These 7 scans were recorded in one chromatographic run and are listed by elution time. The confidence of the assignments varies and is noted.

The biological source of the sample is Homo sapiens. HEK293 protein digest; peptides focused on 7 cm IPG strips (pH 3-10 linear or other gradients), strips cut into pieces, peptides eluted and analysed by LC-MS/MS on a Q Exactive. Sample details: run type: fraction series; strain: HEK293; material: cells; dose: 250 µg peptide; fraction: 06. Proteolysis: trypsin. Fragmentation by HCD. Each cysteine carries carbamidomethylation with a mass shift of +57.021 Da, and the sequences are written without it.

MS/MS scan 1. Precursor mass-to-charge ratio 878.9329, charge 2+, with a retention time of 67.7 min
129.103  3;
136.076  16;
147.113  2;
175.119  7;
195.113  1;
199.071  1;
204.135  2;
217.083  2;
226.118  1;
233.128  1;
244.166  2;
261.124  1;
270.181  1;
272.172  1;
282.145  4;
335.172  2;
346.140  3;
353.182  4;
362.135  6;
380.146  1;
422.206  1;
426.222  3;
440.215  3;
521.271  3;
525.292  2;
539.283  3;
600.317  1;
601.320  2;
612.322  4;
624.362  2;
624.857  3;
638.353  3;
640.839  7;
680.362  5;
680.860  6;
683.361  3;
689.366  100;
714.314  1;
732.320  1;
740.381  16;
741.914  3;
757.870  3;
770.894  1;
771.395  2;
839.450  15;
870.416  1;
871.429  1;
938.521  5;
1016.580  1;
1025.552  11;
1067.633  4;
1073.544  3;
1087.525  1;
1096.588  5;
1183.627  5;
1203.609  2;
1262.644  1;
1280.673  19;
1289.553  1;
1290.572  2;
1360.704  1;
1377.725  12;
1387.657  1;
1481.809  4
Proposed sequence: DTYPPSASVVGASVGGHR, probability 0.99
Calculated monoisotopic mass: 1755.8540 Da; Share of listed intensity explained: 82%; Source protein: RNA-binding protein 15 (RBM15, Q96T37); Observed mass: 1755.851 Da
Labelled peaks:
129.103  3 = ?;
136.076  16 = imm. Y;
147.113  2 = ?;
175.119  7 = y1;
195.113  1 = int. PP;
199.071  1 = b2-H2O;
204.135  2 = ?;
217.083  2 = b2;
226.118  1 = ?;
233.128  1 = int. YP-CO;
244.166  2 = ?;
261.124  1 = int. YP;
270.181  1 = ?;
272.172  1 = ?;
282.145  4 = int. PPS;
335.172  2 = ?;
346.140  3 = ?;
353.182  4 = int. PPSA;
362.135  6 = b3-H2O;
380.146  1 = b3;
422.206  1 = ?;
426.222  3 = y4;
440.215  3 = int. PPSAS;
521.271  3 = ?;
525.292  2 = y5;
539.283  3 = int. PPSASV;
600.317  1 = ?;
601.320  2 = ?;
612.322  4 = y6;
624.362  2 = ?;
624.857  3 = ?;
638.353  3 = ?;
640.839  7 = y14²⁺;
680.362  5 = y15-H2O²⁺;
680.860  6 = y15-NH3²⁺;
683.361  3 = y7;
689.366  100 = y15²⁺;
714.314  1 = b7-H2O;
732.320  1 = b7;
740.381  16 = y8;
741.914  3 = ?;
757.870  3 = ?;
770.894  1 = y16²⁺;
771.395  2 = y16²⁺+i;
839.450  15 = y9;
870.416  1 = precursor-NH3²⁺;
871.429  1 = ?;
938.521  5 = y10;
1016.580  1 = ?;
1025.552  11 = y11;
1067.633  4 = ?;
1073.544  3 = ?;
1087.525  1 = ?;
1096.588  5 = y12;
1183.627  5 = y13;
1203.609  2 = ?;
1262.644  1 = ?;
1280.673  19 = y14;
1289.553  1 = ?;
1290.572  2 = ?;
1360.704  1 = y15-NH3;
1377.725  12 = y15;
1387.657  1 = ?;
1481.809  4 = ?

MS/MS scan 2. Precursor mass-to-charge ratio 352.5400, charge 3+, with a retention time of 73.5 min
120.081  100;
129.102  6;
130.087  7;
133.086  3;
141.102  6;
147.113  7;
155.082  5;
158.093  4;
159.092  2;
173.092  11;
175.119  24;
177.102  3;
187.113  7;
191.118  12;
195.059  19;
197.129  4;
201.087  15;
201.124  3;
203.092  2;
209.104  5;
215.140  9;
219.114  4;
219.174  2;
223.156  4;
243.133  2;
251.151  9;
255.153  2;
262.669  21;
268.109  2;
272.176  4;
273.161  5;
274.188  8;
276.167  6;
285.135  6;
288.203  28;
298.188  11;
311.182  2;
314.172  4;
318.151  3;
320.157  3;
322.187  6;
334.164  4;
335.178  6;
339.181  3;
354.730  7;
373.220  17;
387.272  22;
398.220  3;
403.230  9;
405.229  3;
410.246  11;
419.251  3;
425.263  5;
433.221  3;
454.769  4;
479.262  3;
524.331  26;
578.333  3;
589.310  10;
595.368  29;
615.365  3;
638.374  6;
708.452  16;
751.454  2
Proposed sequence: FAELAHLVR, probability 0.90
Calculated monoisotopic mass: 1054.5924 Da; Share of listed intensity explained: 63%; Source protein: Huntingtin (HTT, P42858); Observed mass: 1054.598 Da
Labelled peaks:
120.081  100 = imm. F;
129.102  6 = ?;
130.087  7 = ?;
133.086  3 = ?;
141.102  6 = ?;
147.113  7 = ?;
155.082  5 = ?;
158.093  4 = y1-NH3;
159.092  2 = ?;
173.092  11 = int. AE-CO;
175.119  24 = y1;
177.102  3 = ?;
187.113  7 = ?;
191.118  12 = a2;
195.059  19 = ?;
197.129  4 = ?;
201.087  15 = int. AE;
201.124  3 = ?;
203.092  2 = ?;
209.104  5 = int. AH;
215.140  9 = int. EL-CO;
219.114  4 = b2;
219.174  2 = ?;
223.156  4 = int. HL-CO;
243.133  2 = int. EL;
251.151  9 = int. HL;
255.153  2 = ?;
262.669  21 = y4²⁺;
268.109  2 = ?;
272.176  4 = ?;
273.161  5 = ?;
274.188  8 = y2;
276.167  6 = ?;
285.135  6 = ?;
288.203  28 = ?;
298.188  11 = y5²⁺;
311.182  2 = ?;
314.172  4 = int. AEL;
318.151  3 = ?;
320.157  3 = a3;
322.187  6 = int. LAH;
334.164  4 = ?;
335.178  6 = ?;
339.181  3 = ?;
354.730  7 = y6²⁺;
373.220  17 = ?;
387.272  22 = y3;
398.220  3 = ?;
403.230  9 = ?;
405.229  3 = ?;
410.246  11 = y7-H2O²⁺;
419.251  3 = y7²⁺;
425.263  5 = ?;
433.221  3 = ?;
454.769  4 = y8²⁺;
479.262  3 = ?;
524.331  26 = y4;
578.333  3 = ?;
589.310  10 = ?;
595.368  29 = y5;
615.365  3 = ?;
638.374  6 = ?;
708.452  16 = y6;
751.454  2 = ?

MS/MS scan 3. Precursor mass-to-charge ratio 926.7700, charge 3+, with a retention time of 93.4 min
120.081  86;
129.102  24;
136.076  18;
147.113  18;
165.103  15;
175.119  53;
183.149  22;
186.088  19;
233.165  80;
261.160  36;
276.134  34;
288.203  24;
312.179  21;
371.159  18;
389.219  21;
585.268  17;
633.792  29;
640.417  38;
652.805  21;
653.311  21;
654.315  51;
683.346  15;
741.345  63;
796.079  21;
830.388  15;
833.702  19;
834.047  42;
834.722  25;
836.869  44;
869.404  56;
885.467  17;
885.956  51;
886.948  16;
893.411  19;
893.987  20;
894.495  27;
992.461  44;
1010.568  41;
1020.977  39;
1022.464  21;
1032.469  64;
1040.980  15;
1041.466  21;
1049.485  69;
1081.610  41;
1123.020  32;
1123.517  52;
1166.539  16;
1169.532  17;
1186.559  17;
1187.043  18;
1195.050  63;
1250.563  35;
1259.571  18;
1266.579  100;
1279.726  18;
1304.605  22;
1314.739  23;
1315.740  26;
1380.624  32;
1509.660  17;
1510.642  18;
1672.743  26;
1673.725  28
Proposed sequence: IFQGSFGGPTLYENPHYQSPNMHR selected as M+1, probability 0.90
Calculated monoisotopic mass: 2776.2816 Da; Share of listed intensity explained: 62%; Source protein: Ribosome biogenesis protein BRX1 homolog (BRIX1, Q8TDN6); Observed mass: 2777.288 Da (M+1 peak)
Labelled peaks:
120.081  86 = imm. F;
129.102  24 = ?;
136.076  18 = imm. Y;
147.113  18 = ?;
165.103  15 = ?;
175.119  53 = y1;
183.149  22 = ?;
186.088  19 = int. QG;
233.165  80 = a2;
261.160  36 = b2;
276.134  34 = int. FQ;
288.203  24 = ?;
312.179  21 = y2;
371.159  18 = ?;
389.219  21 = b3;
585.268  17 = y9²⁺;
633.792  29 = y10²⁺;
640.417  38 = ?;
652.805  21 = ?;
653.311  21 = ?;
654.315  51 = y5;
683.346  15 = ?;
741.345  63 = y6;
796.079  21 = ?;
830.388  15 = ?;
833.702  19 = ?;
834.047  42 = ?;
834.722  25 = ?;
836.869  44 = y13²⁺;
869.404  56 = y7;
885.467  17 = ?;
885.956  51 = ?;
886.948  16 = ?;
893.411  19 = y14²⁺;
893.987  20 = ?;
894.495  27 = ?;
992.461  44 = y16²⁺;
1010.568  41 = ?;
1020.977  39 = y17²⁺;
1022.464  21 = ?;
1032.469  64 = y8;
1040.980  15 = y18-NH3²⁺;
1041.466  21 = ?;
1049.485  69 = y18²⁺;
1081.610  41 = ?;
1123.020  32 = y19²⁺;
1123.517  52 = y19²⁺+i;
1166.539  16 = y20²⁺;
1169.532  17 = y9;
1186.559  17 = ?;
1187.043  18 = ?;
1195.050  63 = y21²⁺;
1250.563  35 = y22-NH3²⁺;
1259.571  18 = ?;
1266.579  100 = y10;
1279.726  18 = ?;
1304.605  22 = ?;
1314.739  23 = ?;
1315.740  26 = ?;
1380.624  32 = y11;
1509.660  17 = y12;
1510.642  18 = ?;
1672.743  26 = y13;
1673.725  28 = ?

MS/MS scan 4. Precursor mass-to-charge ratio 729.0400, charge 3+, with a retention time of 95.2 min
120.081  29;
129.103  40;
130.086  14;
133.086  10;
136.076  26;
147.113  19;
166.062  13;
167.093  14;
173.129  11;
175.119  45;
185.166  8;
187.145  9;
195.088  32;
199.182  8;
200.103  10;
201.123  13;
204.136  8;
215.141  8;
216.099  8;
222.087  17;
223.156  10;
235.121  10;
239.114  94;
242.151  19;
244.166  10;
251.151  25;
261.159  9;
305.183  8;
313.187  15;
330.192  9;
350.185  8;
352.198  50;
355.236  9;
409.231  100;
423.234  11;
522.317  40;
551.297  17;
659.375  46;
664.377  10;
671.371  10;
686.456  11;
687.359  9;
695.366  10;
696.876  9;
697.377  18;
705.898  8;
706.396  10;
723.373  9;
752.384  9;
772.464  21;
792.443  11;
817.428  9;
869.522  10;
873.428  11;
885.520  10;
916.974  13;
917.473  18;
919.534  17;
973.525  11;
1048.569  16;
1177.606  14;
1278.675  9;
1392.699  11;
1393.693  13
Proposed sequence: THLAQLQNTEEFLHLPHR selected as M+1, probability 0.70 / THLAQLQN[Deamidated]TEEFLHLPHR, probability 0.15
Source protein: Kelch repeat and BTB domain-containing protein 4 (KBTBD4, Q9NVX7); Observed mass: 2184.098 Da (M+1 peak)
Labelled peaks (top candidate):
120.081  29 = imm. F;
129.103  40 = ?;
130.086  14 = ?;
133.086  10 = ?;
136.076  26 = ?;
147.113  19 = ?;
166.062  13 = ?;
167.093  14 = ?;
173.129  11 = ?;
175.119  45 = y1;
185.166  8 = ?;
187.145  9 = ?;
195.088  32 = ?;
199.182  8 = ?;
200.103  10 = int. AQ;
201.123  13 = ?;
204.136  8 = ?;
215.141  8 = ?;
216.099  8 = int. NT;
222.087  17 = ?;
223.156  10 = int. HL-CO;
235.121  10 = int. PH;
239.114  94 = b2;
242.151  19 = int. QL;
244.166  10 = ?;
251.151  25 = int. HL;
261.159  9 = int. FL;
305.183  8 = ?;
313.187  15 = int. LAQ;
330.192  9 = y5²⁺;
350.185  8 = ?;
352.198  50 = b3;
355.236  9 = ?;
409.231  100 = y3;
423.234  11 = b4;
522.317  40 = y4;
551.297  17 = b5;
659.375  46 = y5;
664.377  10 = b6;
671.371  10 = ?;
686.456  11 = ?;
687.359  9 = ?;
695.366  10 = ?;
696.876  9 = ?;
697.377  18 = ?;
705.898  8 = ?;
706.396  10 = ?;
723.373  9 = ?;
752.384  9 = y12-NH3²⁺;
772.464  21 = y6;
792.443  11 = b7;
817.428  9 = y13²⁺;
869.522  10 = ?;
873.428  11 = ?;
885.520  10 = ?;
916.974  13 = y15²⁺;
917.473  18 = y15²⁺+i;
919.534  17 = y7;
973.525  11 = y16²⁺;
1048.569  16 = y8;
1177.606  14 = y9;
1278.675  9 = y10;
1392.699  11 = y11;
1393.693  13 = y11+i

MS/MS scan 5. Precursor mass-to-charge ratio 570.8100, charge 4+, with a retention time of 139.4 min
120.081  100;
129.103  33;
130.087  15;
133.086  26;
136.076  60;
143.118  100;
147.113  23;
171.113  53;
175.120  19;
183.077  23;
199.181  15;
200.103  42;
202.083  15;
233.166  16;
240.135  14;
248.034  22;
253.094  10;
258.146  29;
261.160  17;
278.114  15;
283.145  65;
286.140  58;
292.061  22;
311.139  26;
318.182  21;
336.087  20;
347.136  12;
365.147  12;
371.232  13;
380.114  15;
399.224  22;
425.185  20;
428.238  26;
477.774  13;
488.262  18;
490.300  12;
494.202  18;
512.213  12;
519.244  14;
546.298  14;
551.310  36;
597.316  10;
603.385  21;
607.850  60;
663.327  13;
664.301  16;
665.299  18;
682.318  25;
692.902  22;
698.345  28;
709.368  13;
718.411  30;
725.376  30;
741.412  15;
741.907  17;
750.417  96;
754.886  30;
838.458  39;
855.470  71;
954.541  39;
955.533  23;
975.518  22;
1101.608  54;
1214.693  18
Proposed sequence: AVFYNSVN[Deamidated]GIIFVHDLTNKK, probability 0.50 / AVFYNSVNGIIFVHDLTNKK selected as M+1, probability 0.35
Source protein: Rab-like protein 3 (RABL3, Q5HYI8); Observed mass: 2279.211 Da
Labelled peaks (top candidate):
120.081  100 = imm. F;
129.103  33 = y1-H2O;
130.087  15 = y1-NH3;
133.086  26 = ?;
136.076  60 = imm. Y;
143.118  100 = a2;
147.113  23 = y1;
171.113  53 = b2;
175.120  19 = ?;
183.077  23 = ?;
199.181  15 = ?;
200.103  42 = ?;
202.083  15 = int. NS;
233.166  16 = int. IF-CO;
240.135  14 = ?;
248.034  22 = ?;
253.094  10 = int. HD;
258.146  29 = ?;
261.160  17 = int. IF;
278.114  15 = int. YN;
283.145  65 = int. FY-CO;
286.140  58 = int. N[Deamidated]GI;
292.061  22 = ?;
311.139  26 = int. FY;
318.182  21 = b3;
336.087  20 = ?;
347.136  12 = int. YNS-H2O;
365.147  12 = int. YNS;
371.232  13 = ?;
380.114  15 = ?;
399.224  22 = int. N[Deamidated]GII;
425.185  20 = int. FYN;
428.238  26 = y7²⁺;
477.774  13 = y8²⁺;
488.262  18 = ?;
490.300  12 = y4;
494.202  18 = ?;
512.213  12 = int. FYNS;
519.244  14 = ?;
546.298  14 = ?;
551.310  36 = y9²⁺;
597.316  10 = ?;
603.385  21 = y5;
607.850  60 = y10²⁺;
663.327  13 = ?;
664.301  16 = ?;
665.299  18 = b6-NH3;
682.318  25 = b6;
692.902  22 = y12²⁺;
698.345  28 = ?;
709.368  13 = ?;
718.411  30 = y6;
725.376  30 = ?;
741.412  15 = y13-H2O²⁺;
741.907  17 = y13-NH3²⁺;
750.417  96 = y13²⁺;
754.886  30 = ?;
838.458  39 = ?;
855.470  71 = y7;
954.541  39 = y8;
955.533  23 = ?;
975.518  22 = ?;
1101.608  54 = y9;
1214.693  18 = y10

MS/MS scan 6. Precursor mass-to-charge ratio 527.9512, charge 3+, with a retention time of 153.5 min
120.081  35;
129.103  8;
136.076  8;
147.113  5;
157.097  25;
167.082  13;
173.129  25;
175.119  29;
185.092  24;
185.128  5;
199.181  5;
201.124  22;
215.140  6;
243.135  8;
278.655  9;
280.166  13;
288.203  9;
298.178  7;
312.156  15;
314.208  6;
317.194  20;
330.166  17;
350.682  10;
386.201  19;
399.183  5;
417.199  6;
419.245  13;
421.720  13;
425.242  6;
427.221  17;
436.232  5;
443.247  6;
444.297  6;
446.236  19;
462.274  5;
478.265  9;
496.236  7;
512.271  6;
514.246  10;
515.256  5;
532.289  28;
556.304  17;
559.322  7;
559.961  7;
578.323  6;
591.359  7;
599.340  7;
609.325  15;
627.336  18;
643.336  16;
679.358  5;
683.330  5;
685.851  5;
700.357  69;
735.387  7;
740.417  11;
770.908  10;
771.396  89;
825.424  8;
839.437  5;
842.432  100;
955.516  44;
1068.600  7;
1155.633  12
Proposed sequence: PSLESLLAAGSHMLR, probability 0.99
Calculated monoisotopic mass: 1580.8345 Da; Share of listed intensity explained: 75%; Source protein: Trinucleotide repeat-containing gene 18 protein (TNRC18, O15417); Observed mass: 1580.832 Da
Labelled peaks:
120.081  35 = ?;
129.103  8 = ?;
136.076  8 = ?;
147.113  5 = ?;
157.097  25 = a2;
167.082  13 = b2-H2O;
173.129  25 = int. SL-CO;
175.119  29 = y1;
185.092  24 = b2;
185.128  5 = int. LA;
199.181  5 = ?;
201.124  22 = int. SL;
215.140  6 = int. LE-CO;
243.135  8 = int. LE;
278.655  9 = y4²⁺;
280.166  13 = b3-H2O;
288.203  9 = y2;
298.178  7 = b3;
312.156  15 = int. SLE-H2O;
314.208  6 = int. SLL;
317.194  20 = ?;
330.166  17 = int. SLE;
350.682  10 = y6²⁺;
386.201  19 = y7²⁺;
399.183  5 = ?;
417.199  6 = int. SLES;
419.245  13 = y3;
421.720  13 = y8²⁺;
425.242  6 = ?;
427.221  17 = b4;
436.232  5 = ?;
443.247  6 = ?;
444.297  6 = ?;
446.236  19 = ?;
462.274  5 = ?;
478.265  9 = y9²⁺;
496.236  7 = ?;
512.271  6 = ?;
514.246  10 = ?;
515.256  5 = ?;
532.289  28 = ?;
556.304  17 = y4;
559.322  7 = ?;
559.961  7 = ?;
578.323  6 = y11²⁺;
591.359  7 = ?;
599.340  7 = a6;
609.325  15 = b6-H2O;
627.336  18 = b6;
643.336  16 = y5;
679.358  5 = ?;
683.330  5 = y6-NH3;
685.851  5 = ?;
700.357  69 = y6;
735.387  7 = ?;
740.417  11 = b7;
770.908  10 = ?;
771.396  89 = y7;
825.424  8 = ?;
839.437  5 = ?;
842.432  100 = y8;
955.516  44 = y9;
1068.600  7 = y10;
1155.633  12 = y11

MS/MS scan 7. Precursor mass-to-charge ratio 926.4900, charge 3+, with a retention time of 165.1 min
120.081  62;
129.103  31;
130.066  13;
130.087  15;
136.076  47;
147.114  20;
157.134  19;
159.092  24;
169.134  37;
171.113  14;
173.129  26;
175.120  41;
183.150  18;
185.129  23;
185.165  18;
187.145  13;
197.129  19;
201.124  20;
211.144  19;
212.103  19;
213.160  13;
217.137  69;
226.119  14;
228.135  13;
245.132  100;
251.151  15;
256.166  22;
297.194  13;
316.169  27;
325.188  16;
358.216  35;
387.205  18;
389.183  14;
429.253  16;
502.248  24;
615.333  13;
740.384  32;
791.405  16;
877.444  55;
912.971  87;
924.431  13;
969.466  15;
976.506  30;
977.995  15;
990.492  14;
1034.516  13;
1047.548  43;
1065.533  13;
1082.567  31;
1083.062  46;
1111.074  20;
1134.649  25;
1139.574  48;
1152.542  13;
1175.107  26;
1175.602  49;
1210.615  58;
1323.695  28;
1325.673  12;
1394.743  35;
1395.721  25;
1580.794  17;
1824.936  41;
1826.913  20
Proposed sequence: LMLAAGGPLEPFWALYAVHNQSHVR, probability 0.90
Calculated monoisotopic mass: 2776.4272 Da; Share of listed intensity explained: 72%; Source protein: Sulfite oxidase, mitochondrial (SUOX, P51687); Observed mass: 2776.448 Da
Labelled peaks:
120.081  62 = imm. F;
129.103  31 = ?;
130.066  13 = ?;
130.087  15 = ?;
136.076  47 = imm. Y;
147.114  20 = ?;
157.134  19 = int. LA-CO;
159.092  24 = imm. W;
169.134  37 = ?;
171.113  14 = int. AV;
173.129  26 = ?;
175.120  41 = y1;
183.150  18 = int. PL-CO;
185.129  23 = int. LA;
185.165  18 = ?;
187.145  13 = ?;
197.129  19 = ?;
201.124  20 = ?;
211.144  19 = int. PL;
212.103  19 = int. GGP;
213.160  13 = ?;
217.137  69 = a2;
226.119  14 = ?;
228.135  13 = ?;
245.132  100 = b2;
251.151  15 = ?;
256.166  22 = int. LAA;
297.194  13 = ?;
316.169  27 = int. MLA;
325.188  16 = int. GGPL;
358.216  35 = b3;
387.205  18 = int. MLAA;
389.183  14 = ?;
429.253  16 = b4;
502.248  24 = int. PFWA;
615.333  13 = int. PFWAL;
740.384  32 = y6;
791.405  16 = ?;
877.444  55 = y7;
912.971  87 = y15²⁺;
924.431  13 = ?;
969.466  15 = ?;
976.506  30 = y8;
977.995  15 = ?;
990.492  14 = ?;
1034.516  13 = ?;
1047.548  43 = y9;
1065.533  13 = ?;
1082.567  31 = y18²⁺;
1083.062  46 = y18²⁺+i;
1111.074  20 = y19²⁺;
1134.649  25 = ?;
1139.574  48 = y20²⁺;
1152.542  13 = ?;
1175.107  26 = y21²⁺;
1175.602  49 = b22-NH3²⁺;
1210.615  58 = y10;
1323.695  28 = y11;
1325.673  12 = ?;
1394.743  35 = y12;
1395.721  25 = ?;
1580.794  17 = y13;
1824.936  41 = y15;
1826.913  20 = ?